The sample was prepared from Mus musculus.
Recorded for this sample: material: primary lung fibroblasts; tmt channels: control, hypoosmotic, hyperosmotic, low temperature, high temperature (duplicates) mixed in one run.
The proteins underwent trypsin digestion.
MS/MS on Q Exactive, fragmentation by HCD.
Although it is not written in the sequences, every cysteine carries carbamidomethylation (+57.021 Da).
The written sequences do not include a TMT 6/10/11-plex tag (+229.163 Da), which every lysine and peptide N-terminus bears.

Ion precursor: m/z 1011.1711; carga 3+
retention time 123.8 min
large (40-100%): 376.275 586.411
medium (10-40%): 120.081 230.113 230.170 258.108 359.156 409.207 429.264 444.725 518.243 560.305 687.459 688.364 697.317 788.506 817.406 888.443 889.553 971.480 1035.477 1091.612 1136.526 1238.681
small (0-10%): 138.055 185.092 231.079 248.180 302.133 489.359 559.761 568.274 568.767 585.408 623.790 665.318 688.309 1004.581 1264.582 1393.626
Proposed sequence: AQMQEAM(ox)TQEVSDVFSDTTTPIK
Match probability: 99%
Modifications: oxidation on M7; Bond coverage: 18 of 22; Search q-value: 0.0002; Protein: Vinculin (Vcl, Q64727); Protein positions: 585-607; Observed mass: 3030.491 Da
Peak assignments:
586.411 → y3
376.275 → y1
888.443 → b6
817.406 → b5
1035.477 → b7
687.459 → y4
230.170 → whole tag
688.364 → b4
1091.612 → y8
230.113 → TQ internal
1238.681 → y9
788.506 → y5
359.156 → TQE internal
889.553 → y6
258.108 → QE internal
1136.526 → b8
429.264 → b2
120.081 → F immonium
560.305 → b3
971.480 → b7-CH4SO
302.133 → VSD internal
1004.581 → y7
1393.626 → b10
489.359 → y2
1264.582 → b9